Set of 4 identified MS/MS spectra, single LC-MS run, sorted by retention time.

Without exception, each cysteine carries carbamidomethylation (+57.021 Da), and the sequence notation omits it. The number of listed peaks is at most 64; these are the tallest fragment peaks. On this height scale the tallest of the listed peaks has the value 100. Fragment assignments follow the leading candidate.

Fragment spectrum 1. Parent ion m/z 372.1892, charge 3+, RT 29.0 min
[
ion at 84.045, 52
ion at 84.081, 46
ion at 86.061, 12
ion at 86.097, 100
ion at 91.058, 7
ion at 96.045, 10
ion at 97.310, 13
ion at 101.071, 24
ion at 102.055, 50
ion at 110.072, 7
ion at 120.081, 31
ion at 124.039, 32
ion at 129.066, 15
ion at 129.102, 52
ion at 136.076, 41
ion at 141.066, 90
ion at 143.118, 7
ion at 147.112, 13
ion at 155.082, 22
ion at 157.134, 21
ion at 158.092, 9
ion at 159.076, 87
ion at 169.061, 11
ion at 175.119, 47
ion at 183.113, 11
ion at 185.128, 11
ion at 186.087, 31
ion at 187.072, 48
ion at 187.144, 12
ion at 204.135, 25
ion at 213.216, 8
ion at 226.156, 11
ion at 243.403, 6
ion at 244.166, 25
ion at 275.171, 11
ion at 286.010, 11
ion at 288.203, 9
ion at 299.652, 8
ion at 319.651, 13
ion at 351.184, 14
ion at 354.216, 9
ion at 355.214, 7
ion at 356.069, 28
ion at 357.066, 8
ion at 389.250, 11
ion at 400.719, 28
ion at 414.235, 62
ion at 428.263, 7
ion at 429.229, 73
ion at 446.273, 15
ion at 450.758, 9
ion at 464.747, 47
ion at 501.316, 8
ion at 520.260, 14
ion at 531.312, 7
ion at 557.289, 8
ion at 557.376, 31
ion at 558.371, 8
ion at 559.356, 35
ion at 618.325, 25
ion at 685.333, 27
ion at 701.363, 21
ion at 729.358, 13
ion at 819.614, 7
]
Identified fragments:
ion	m/z
a2	159.076
y9²⁺	429.229
imm. E-H2O	84.045
y1-H2O	129.102
a1	102.055
b2	187.072
y10²⁺	464.747
imm. K-NH3	84.081
y2	204.135
y8	729.358
y1	147.112
y3	275.171
b2-H2O	169.061
int(AKGP)	354.216
Candidates:
#1 EGAKGPEGNAGK: 0.99
Observed mass: 1113.546 Da | Order not shown by the fragments: E1-G2, G5-N9

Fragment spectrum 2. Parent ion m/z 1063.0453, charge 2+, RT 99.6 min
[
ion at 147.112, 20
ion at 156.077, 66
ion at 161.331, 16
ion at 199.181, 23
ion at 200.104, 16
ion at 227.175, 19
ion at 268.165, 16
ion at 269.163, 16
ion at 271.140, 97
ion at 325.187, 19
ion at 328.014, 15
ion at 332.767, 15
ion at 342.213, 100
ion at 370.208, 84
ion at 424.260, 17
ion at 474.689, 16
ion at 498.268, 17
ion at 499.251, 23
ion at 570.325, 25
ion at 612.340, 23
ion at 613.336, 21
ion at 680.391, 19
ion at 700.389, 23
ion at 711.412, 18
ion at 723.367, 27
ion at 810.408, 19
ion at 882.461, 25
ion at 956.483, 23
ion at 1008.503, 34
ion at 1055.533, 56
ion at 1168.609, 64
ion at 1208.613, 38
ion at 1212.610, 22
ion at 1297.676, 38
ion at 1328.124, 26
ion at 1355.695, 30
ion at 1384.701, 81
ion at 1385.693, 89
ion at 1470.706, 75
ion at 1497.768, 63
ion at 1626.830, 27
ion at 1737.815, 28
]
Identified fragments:
ion	m/z
a4	342.213
b3	271.140
y12 isotope	1385.693
b4	370.208
y12	1384.701
y1	156.077
y10	1168.609
y13	1497.768
y9	1055.533
y11	1297.676
b7-NH3	723.367
y14	1626.830
y5	612.340
y4	499.251
b9	956.483
b8-NH3	810.408
y6	711.412
b5	498.268
y2	269.163
Candidates:
#1 VGNVQELSELSEQVLETLH as its M+1 isotope: 0.90
Species: Homo sapiens | Observed mass: 2124.076 Da (M+1 peak) | Order not shown by the fragments: V1-N3, S11-Q13, E16-T17

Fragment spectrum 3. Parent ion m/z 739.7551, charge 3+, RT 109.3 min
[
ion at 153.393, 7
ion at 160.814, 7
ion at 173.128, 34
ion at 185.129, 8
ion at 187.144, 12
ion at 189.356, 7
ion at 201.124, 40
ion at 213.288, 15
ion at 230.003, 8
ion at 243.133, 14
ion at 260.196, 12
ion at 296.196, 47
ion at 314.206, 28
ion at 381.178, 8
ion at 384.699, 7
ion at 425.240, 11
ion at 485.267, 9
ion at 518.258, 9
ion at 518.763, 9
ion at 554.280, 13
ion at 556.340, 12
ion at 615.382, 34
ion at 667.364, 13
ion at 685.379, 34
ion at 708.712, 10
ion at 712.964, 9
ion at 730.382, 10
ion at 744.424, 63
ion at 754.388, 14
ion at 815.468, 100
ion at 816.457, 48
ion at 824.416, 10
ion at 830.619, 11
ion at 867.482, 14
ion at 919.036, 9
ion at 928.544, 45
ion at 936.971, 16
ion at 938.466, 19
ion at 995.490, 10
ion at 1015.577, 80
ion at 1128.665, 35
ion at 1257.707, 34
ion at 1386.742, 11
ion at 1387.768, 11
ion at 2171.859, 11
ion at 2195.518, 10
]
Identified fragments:
ion	m/z
y7	815.468
y9	1015.577
y6	744.424
int(LSL-H2O)	296.196
y8	928.544
int(LS)	201.124
y10	1128.665
y5	615.382
y11	1257.707
int(LS-CO)	173.128
int(LSL)	314.206
int(LE)	243.133
y3²⁺	187.144
y2	260.196
y12	1386.742
int(LA)	185.129
Candidates:
#1 [Acetyl]-FSKLSLLEELSLAENQLLK: 0.85
Species: Homo sapiens | Observed mass: 2216.243 Da | Order not shown by the fragments: F1-L7, N15-Q16, L18-K19

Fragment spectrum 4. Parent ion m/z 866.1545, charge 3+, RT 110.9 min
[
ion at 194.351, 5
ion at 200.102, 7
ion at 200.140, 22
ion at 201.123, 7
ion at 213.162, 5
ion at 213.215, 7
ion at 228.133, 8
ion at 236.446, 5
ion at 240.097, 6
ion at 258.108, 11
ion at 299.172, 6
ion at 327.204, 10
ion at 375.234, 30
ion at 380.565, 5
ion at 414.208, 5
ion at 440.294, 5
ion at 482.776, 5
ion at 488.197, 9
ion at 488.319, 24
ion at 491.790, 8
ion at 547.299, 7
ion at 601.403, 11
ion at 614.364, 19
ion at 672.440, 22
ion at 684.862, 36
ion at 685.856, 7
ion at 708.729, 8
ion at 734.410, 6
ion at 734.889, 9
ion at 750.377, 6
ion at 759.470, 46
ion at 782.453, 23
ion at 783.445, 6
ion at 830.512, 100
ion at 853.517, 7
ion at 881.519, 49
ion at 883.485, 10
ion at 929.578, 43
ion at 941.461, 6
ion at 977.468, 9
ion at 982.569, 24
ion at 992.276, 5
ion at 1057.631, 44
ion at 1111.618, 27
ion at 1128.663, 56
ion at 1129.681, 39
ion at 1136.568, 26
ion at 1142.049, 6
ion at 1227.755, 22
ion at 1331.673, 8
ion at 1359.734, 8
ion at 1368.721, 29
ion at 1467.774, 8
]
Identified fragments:
ion	m/z
y8	830.512
y11	1128.663
b9	881.519
y7	759.470
y10	1057.631
y9	929.578
b13²⁺	684.862
y3	375.234
b13	1368.721
b11	1111.618
b10	982.569
y4	488.319
b8	782.453
int(QV-CO)	200.140
y6	672.440
y12	1227.755
b6	614.364
int(EQ)	258.108
y5	601.403
b17²⁺	883.485
int(TEQE)	488.197
b14	1467.774
int(QV)	228.133
b10²⁺	491.790
b11-H2O²⁺	547.299
int(LS)	201.123
int(AQ)	200.102
y14-NH3²⁺	734.410
b6-NH3²⁺	299.172
int(EQ-H2O)	240.097
b10-H2O²⁺	482.776
b4	440.294
int(VL)	213.162
Candidates:
#1 RAVLSSPAVTEQEVAQVASAILSLR as its M+1 isotope: 0.90
Species: Homo sapiens | Observed mass: 2595.442 Da (M+1 peak) | Order not shown by the fragments: R1-L4, P7-A8, Q12-E13, S23-R25

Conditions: The sample originates from Homo sapiens. Sample conditions: material: lung tissue; clinical group: adjacent non-malignant lung tissue; method: nanoLC-MS/MS, Q Exactive Plus, data-dependent, label-free. Fragmentation type: HCD.